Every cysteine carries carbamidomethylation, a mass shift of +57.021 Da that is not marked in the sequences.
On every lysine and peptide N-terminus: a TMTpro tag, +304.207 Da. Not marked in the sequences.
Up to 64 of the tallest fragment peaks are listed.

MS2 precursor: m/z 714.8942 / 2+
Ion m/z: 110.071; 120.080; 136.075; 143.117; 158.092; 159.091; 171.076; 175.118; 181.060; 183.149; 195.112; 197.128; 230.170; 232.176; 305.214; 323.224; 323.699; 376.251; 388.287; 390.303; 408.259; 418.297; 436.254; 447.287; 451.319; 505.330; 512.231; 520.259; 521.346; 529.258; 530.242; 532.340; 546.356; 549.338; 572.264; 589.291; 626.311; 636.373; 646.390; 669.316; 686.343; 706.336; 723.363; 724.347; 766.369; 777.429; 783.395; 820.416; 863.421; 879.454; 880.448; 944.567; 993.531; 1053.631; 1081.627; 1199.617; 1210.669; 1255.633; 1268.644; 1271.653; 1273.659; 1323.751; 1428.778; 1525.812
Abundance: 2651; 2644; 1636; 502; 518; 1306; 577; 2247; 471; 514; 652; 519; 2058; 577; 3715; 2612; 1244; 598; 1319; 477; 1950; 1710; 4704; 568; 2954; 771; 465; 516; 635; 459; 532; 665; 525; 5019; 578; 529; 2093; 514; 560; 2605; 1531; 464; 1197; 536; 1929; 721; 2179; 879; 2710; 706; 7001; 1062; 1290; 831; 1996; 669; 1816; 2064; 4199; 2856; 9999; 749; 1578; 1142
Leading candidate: MLPPPPMWR
Reliability: 99%
Modified residues: only the fixed ones
Mass error: -0.3 ppm
Backbone bonds with an ion: 6 of 8
Protein's organism: Mus musculus
Order taken from the database: P6-W8
Annotated peaks: 880.448 (y7) | 549.338 (b2) | 436.254 (b1) | 305.214 (cleaved tag) | 863.421 (y7-NH3) | 669.316 (y5-NH3) | 175.118 (y1) | 783.395 (y6) | 408.259 (a1) | 766.369 (y6-NH3) | 1428.778 (prec) | 686.343 (y5) | 159.091 (Imm-W) | 993.531 (y8) | 521.346 (a2) | 572.264 (y4-NH3) | 646.390 (b3) | 589.291 (y4) | 158.092 (y1-NH3) | 520.259 (internal PPPPM) | 512.231 (internal PPMW) | 706.336 (internal PPPPMW)

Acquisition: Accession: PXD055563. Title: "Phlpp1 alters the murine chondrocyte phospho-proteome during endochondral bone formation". This one is from Mus musculus. Recorded for this sample: material: chondrocytes; extract: total protein (unenriched); fraction: 09. Digestion: trypsin. Acquisition was done on Orbitrap Fusion Lumos.